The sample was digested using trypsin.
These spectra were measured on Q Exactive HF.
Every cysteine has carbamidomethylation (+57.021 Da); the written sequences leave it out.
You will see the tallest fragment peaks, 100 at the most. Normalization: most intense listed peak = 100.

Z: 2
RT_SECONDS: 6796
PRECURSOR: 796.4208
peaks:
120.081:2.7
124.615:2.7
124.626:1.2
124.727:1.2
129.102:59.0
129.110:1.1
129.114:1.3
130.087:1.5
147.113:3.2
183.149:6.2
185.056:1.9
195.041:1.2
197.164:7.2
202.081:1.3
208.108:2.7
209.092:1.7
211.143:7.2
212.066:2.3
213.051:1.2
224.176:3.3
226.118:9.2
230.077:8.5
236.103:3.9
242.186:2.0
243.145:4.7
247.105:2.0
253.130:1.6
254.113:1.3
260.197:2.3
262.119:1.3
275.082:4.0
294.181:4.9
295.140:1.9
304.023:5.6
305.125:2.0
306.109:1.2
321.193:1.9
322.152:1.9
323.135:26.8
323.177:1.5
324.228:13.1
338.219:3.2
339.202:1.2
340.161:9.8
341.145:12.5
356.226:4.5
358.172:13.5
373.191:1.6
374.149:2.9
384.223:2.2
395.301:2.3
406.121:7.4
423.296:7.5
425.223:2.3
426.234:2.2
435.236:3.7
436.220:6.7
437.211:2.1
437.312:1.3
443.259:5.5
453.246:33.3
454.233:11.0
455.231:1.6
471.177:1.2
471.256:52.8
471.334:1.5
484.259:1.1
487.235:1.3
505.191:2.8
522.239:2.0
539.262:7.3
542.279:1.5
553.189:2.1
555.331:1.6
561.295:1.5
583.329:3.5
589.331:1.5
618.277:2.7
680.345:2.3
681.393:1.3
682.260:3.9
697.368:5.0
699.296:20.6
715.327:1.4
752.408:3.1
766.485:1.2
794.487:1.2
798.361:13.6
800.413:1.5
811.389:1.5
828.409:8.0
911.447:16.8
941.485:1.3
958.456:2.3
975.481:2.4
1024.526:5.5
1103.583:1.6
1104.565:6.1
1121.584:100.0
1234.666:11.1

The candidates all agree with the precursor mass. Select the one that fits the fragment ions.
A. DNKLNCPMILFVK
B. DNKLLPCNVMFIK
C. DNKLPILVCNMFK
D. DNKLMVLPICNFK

It's C: DNKLPILVCNMFK. Matches (b and y ions) = 7 for A, 10 for B, 15 for C and 8 for D.

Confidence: confident
Explained peaks:
120.081  immonium F
129.102  y(1)-18
130.087  y(1)-17
147.113  y(1)
183.149  internal LP-28
202.081  a(2)
211.143  internal LP
212.066  b(2)-18
213.051  b(2)-17
230.077  b(2)
242.186  internal KL
243.145  internal NK
275.082  internal CN
294.181  y(2)
324.228  internal LPI
340.161  b(3)-18
341.145  b(3)-17
356.226  internal NKL
358.172  b(3)
373.191  internal LVC
374.149  internal VCN
406.121  internal CNM
423.296  internal PILV
425.223  y(3)
437.312  internal LPIL
443.259  a(4)
453.246  b(4)-18
454.233  b(4)-17
471.256  b(4)
487.235  internal LVCN
505.191  internal VCNM
522.239  y(4)-17
539.262  y(4)
553.189  internal CNMF
561.295  y(9)(2+)
583.329  internal PILVC
681.393  b(6)
697.368  internal PILVCN
699.296  y(5)
798.361  y(6)
911.447  y(7)
1024.526  y(8)
1104.565  y(9)-17
1121.584  y(9)
1234.666  y(10)